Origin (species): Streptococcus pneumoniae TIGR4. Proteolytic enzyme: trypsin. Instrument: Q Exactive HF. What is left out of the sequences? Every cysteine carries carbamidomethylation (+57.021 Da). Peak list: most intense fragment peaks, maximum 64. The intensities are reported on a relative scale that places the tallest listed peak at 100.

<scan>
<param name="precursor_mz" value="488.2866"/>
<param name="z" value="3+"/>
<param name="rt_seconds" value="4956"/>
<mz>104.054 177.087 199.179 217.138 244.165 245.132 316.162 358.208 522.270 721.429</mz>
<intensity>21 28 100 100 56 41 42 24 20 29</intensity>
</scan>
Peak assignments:
| m/z | ion |
|---|---|
| 104.05 | imm. M |
| 199.18 | a2 |
| 217.14 | int LM-CO |
| 244.17 | y2 |
| 245.13 | int LM |
| 358.21 | y3 |
| 721.43 | y6 |
Call: ILMLAAEHILNPK
P(correct): 0.90
Modified residues: none | Elemental formula: C67H115N17O17S | Theoretical neutral mass: 1461.8378 Da | Mass error: +0.1 ppm | Share of listed intensity explained: 80% | Bonds covered: 3 of 12 | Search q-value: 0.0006 | Species: Streptococcus pneumoniae | Precursor neutral mass: 1461.838 Da | Order not shown by the fragments: I1-E7, H8-L10, P12-K13